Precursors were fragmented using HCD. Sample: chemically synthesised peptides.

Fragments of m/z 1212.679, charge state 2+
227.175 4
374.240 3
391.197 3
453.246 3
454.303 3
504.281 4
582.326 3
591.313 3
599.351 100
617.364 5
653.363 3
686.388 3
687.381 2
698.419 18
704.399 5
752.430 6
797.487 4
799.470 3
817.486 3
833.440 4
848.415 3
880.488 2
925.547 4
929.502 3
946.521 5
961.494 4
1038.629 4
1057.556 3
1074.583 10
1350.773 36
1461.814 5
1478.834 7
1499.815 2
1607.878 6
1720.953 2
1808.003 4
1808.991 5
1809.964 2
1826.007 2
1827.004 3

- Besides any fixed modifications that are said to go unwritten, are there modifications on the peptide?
  No modifications to list.

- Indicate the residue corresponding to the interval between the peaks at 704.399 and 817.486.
  Gap 113.087: leucine or isoleucine (L/I), residue mass 113.084.

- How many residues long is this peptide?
  Its length is 21 residues.

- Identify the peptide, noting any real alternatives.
  #1 IIINYSLEQPSQLQVVPQNLK	very high

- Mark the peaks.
  227.18 = b2; 374.24 = y3; 391.20 = INY internal; 453.25 = PQNL internal; 454.30 = b4; 504.28 = IINY internal; 582.33 = y5-NH3; 599.35 = y5; 617.36 = b5; 653.36 = PSQLQV internal; 686.39 = b6-H2O; 698.42 = y6; 704.40 = b6; 797.49 = y7; 799.47 = b7-H2O; 817.49 = b7; 925.55 = y8; 929.50 = b8-NH3; 946.52 = b8; 1038.63 = y9; 1057.56 = b9-NH3; 1074.58 = b9; 1350.77 = y12; 1461.81 = y13-NH3; 1478.83 = y13; 1499.82 = b13; 1607.88 = y14; 1720.95 = y15; 1808.00 = y16; 1808.99 = b16-NH3; 1826.01 = b16; 1827.00 = b16 isotope